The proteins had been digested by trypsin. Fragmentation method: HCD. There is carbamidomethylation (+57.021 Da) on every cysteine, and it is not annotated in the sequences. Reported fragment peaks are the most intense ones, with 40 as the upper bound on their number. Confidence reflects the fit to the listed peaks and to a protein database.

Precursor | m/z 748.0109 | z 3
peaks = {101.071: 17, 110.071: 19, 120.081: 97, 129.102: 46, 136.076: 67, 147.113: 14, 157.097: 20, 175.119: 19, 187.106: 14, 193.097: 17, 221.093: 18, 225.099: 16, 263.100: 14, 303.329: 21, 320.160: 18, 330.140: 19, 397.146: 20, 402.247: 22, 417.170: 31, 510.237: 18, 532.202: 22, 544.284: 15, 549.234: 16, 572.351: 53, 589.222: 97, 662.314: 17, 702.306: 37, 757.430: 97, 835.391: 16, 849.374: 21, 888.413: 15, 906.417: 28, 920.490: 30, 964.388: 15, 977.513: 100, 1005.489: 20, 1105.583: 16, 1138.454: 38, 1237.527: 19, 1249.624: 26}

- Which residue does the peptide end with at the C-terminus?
  Serine, i.e. S.

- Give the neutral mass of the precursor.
  2241.011 Da, from (m/z − 1.00728) × 3.

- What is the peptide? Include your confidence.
  GVLGYTEDAVVSSDFLGDSHSS - 0.99

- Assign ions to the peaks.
  110.071: H immonium
120.081: F immonium
129.102: a_2
136.076: Y immonium
157.097: b_2
187.106: internal VS
193.097: internal GY-CO
221.093: internal GY
225.099: internal SH
263.100: internal DF
330.140: y_3
397.146: internal GDSH
417.170: y_4
532.202: y_5
589.222: y_6
702.306: y_7
835.391: b_8
849.374: y_8
888.413: b_9-H2O
906.417: b_9
964.388: y_9
1005.489: b_10
1138.454: y_11
1237.527: y_12

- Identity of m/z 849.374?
  The ion at m/z 849.374 is y_8, corresponding to the last 8 residues (FLGDSHSS), charge 1+.

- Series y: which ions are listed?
  y3, y4, y5, y6, y7, y8, y9, y11 and y12.

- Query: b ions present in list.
  b2, b8, b9 and b10.

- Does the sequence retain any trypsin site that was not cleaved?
  It has none.